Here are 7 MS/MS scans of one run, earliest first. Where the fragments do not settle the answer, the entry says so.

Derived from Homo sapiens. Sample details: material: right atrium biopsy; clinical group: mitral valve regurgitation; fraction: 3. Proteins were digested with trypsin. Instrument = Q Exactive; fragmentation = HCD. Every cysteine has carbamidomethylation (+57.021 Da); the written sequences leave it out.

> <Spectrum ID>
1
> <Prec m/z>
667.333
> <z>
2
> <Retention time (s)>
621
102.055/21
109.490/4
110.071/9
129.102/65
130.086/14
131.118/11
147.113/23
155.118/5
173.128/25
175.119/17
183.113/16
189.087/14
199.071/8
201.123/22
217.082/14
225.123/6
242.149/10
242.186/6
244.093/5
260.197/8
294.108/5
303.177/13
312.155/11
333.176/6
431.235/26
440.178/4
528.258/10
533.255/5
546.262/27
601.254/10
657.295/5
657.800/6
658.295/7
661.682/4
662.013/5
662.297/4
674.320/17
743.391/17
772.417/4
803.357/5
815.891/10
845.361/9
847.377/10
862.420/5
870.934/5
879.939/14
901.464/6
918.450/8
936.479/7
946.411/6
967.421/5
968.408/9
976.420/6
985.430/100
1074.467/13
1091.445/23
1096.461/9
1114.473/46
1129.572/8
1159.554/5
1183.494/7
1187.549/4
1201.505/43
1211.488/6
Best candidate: VRESDEETQIK
Match confidence: 0.85
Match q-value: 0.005; Protein's organism: Homo sapiens; Residues the ladder does not order: V1-S4, D5-E7
Annotation: {"129.102": "y1-H2O", "147.113": "y1", "102.055": "E immonium", "130.086": "y1-NH3", "1074.467": "b9", "845.361": "b7", "260.197": "y2", "242.186": "y2-H2O", "946.411": "b8", "1159.554": "a10", "862.420": "y7", "1187.549": "b10"}

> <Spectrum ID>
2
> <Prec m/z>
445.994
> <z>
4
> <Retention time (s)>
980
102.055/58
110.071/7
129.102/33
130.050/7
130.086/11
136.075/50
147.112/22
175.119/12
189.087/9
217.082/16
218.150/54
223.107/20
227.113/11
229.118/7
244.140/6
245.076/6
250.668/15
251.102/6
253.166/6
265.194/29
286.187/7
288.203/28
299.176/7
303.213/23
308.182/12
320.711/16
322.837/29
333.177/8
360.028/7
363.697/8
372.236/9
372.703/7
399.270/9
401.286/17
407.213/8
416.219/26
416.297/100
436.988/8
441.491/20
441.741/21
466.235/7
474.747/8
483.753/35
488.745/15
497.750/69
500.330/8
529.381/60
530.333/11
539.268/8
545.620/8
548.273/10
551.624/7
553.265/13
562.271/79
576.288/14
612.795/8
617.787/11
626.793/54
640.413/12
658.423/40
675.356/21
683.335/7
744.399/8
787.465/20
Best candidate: unidentified

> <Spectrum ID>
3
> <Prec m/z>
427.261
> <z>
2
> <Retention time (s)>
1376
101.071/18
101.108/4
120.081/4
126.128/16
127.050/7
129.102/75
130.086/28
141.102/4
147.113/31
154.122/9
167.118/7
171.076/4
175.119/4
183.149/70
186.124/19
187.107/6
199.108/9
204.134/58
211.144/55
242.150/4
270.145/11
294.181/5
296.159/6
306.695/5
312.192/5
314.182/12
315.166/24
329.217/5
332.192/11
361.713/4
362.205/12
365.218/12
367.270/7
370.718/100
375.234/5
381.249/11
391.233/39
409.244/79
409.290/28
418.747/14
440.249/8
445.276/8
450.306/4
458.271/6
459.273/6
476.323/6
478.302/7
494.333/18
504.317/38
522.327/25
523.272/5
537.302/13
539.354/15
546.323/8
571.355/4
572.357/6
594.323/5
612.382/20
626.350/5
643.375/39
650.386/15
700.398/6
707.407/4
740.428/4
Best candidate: unassigned

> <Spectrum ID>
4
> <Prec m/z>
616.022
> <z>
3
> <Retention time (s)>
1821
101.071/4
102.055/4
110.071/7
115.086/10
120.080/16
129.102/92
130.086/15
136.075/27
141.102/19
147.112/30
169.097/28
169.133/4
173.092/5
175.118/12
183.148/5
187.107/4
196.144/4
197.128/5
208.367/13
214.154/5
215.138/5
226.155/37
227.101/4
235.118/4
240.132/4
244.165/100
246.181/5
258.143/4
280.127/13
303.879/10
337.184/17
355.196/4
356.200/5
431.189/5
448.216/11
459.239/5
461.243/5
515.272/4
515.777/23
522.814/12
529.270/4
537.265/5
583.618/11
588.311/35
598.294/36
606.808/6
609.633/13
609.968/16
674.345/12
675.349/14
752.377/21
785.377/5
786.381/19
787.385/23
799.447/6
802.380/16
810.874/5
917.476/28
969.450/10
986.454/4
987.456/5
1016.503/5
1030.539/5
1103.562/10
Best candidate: no confident match

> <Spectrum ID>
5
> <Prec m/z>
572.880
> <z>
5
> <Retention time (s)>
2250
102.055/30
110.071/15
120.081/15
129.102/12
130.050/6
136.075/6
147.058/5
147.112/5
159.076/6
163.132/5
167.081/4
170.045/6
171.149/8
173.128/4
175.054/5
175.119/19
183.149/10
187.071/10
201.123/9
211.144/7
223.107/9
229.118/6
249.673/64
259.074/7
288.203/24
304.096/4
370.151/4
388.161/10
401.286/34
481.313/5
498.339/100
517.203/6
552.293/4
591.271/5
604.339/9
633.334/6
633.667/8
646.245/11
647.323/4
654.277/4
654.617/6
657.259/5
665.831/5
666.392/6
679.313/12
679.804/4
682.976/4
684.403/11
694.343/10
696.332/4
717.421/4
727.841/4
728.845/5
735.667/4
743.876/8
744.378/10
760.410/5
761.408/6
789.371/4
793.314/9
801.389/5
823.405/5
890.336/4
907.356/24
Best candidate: none found

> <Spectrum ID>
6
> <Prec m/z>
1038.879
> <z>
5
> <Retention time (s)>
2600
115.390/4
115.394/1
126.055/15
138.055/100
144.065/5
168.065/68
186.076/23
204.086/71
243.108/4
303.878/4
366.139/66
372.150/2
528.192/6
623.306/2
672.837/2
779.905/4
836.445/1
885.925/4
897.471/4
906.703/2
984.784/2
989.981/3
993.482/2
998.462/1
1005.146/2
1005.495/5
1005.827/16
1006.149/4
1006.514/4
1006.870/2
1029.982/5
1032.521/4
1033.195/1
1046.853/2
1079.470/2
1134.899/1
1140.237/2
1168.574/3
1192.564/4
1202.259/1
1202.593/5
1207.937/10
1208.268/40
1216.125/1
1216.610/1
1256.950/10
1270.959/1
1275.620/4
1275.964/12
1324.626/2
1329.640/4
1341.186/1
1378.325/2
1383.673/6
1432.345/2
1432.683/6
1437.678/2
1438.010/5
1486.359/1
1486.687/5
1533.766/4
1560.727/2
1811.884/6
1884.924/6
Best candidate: unidentified

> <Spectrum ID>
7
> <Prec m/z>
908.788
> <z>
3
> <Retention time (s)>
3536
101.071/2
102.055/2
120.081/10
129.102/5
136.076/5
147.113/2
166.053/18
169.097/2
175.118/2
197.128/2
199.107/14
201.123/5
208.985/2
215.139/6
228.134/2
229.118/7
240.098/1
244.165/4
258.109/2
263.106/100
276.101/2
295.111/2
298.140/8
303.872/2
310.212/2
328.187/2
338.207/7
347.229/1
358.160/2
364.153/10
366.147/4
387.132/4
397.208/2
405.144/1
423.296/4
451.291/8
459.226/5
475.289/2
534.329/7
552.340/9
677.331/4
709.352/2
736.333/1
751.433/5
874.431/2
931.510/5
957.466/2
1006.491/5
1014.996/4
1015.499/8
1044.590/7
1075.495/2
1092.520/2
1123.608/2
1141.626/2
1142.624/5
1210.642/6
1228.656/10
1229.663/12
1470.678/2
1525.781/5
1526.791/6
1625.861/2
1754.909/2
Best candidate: TLHDLETFM(ox)QGDYLLDELVQSLK
Match confidence: 0.90
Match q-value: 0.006; Protein's organism: Homo sapiens; Residues the ladder does not order: T1-L2, H3-E6, T7-F8, M9-L14, D16-V19, S21-L22
Annotation: {"120.081": "F immonium", "1044.590": "y9", "215.139": "b2", "129.102": "y1-H2O", "931.510": "y8", "136.076": "Y immonium", "101.071": "Q immonium", "197.128": "b2-H2O", "147.113": "y1", "709.352": "b6", "102.055": "E immonium", "475.289": "y4", "957.466": "b8", "347.229": "y3"}